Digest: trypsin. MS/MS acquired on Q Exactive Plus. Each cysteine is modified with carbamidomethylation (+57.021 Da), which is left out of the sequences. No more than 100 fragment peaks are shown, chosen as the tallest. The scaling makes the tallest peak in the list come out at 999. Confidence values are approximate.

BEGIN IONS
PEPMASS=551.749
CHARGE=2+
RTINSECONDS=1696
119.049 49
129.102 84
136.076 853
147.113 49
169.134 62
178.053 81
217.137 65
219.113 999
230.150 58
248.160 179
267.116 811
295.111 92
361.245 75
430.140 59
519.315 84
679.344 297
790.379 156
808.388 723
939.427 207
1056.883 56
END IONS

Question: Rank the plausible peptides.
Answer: {"YMECSALTK": 0.99}

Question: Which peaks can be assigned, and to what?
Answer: 147.113 y(1), 248.160 y(2), 361.245 y(3), 519.315 y(5), 679.344 y(6), 808.388 y(7), 939.427 y(8), 295.111 b(2), 129.102 y(1)-H2O, 230.150 y(2)-H2O, 790.379 y(7)-H2O, 267.116 a(2), 136.076 Imm-Y